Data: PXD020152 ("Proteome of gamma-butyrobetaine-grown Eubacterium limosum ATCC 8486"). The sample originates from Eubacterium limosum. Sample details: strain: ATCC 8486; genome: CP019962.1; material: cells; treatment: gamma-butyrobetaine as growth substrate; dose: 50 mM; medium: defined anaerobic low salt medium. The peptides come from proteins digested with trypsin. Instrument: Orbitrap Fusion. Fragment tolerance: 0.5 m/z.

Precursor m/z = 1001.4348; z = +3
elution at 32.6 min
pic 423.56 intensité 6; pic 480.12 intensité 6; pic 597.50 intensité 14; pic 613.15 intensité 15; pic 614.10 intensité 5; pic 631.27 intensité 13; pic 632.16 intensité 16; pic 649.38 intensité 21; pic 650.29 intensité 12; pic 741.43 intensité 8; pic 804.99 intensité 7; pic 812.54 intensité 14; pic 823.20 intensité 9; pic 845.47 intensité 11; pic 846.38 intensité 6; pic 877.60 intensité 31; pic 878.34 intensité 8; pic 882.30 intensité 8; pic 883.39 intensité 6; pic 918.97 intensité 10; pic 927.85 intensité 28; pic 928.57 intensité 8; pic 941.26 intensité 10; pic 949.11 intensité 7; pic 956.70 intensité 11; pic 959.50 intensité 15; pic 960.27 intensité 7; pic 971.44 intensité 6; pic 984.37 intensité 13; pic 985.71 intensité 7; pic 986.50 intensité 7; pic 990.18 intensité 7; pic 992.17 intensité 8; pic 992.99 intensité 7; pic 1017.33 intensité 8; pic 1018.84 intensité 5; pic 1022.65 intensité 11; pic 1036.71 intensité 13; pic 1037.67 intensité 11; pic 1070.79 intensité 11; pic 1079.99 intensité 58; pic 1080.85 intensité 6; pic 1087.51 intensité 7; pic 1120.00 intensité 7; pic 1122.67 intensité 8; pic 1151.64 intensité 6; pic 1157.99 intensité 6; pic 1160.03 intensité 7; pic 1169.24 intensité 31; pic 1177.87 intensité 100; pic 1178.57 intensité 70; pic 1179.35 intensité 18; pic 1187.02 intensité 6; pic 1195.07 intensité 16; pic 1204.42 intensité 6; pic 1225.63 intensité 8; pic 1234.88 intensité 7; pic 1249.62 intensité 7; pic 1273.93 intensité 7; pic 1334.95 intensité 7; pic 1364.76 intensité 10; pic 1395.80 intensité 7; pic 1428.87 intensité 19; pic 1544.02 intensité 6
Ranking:
* FEGN[Deamidated]SIPVSAFVDNEDGTYM[Oxidation]AGSSAYEK (medium)
Neutral mass: 3001.283 Da
Labelled peaks: {"597.50": "y5", "631.27": "b6-H2O", "649.38": "b6", "650.29": "b6 13C", "741.43": "y7", "812.54": "y8", "845.47": "b8", "846.38": "b8 13C", "877.60": "y16 2+", "941.26": "b18 2+", "959.50": "y9", "1022.65": "b19 2+", "1070.79": "y20-H2O 2+", "1122.67": "y10 or a11", "1160.03": "b22 2+", "1177.87": "y22 2+", "1249.62": "b12", "1364.76": "b13", "1395.80": "y13", "1428.87": "b27 2+"}